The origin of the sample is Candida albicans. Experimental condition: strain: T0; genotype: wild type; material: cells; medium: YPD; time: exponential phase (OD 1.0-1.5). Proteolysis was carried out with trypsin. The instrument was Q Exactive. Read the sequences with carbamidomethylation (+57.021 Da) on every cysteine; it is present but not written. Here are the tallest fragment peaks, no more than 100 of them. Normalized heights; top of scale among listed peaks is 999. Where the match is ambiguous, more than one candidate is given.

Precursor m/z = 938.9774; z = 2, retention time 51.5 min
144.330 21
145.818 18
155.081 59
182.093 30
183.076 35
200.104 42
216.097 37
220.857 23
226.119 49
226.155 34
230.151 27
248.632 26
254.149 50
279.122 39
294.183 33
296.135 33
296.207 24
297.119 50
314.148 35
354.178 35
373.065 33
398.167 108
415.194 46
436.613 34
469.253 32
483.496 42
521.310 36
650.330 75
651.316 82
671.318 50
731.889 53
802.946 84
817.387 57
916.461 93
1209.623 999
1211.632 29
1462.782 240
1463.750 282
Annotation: 155.081 int. PG, 182.093 b2-H2O, 183.076 b2-NH3, 200.104 b2, 216.097 int. NT, 226.119 int. PQ, 254.149 int. PGV, 294.183 y2, 296.135 b3-H2O, 297.119 b3-NH3, 314.148 b3, 354.178 int. PQQ, 398.167 b4-NH3, 415.194 b4, 521.310 y4, 650.330 b7-H2O, 651.316 b7-NH3, 731.889 y13++, 1209.623 y10, 1462.782 y13
Matches:
- QANTPGVPQQTSFQVFK - strong
Molecular formula: C84H129N23O26
Precursor mass error: -4.1 ppm
Matched intensity: 69%
Bonds covered: 6 of 16
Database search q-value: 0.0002
Protein: Mitochondrial thiamine pyrophosphate carrier 1 (YHM2, Q59NH3)
Position in protein: 137-153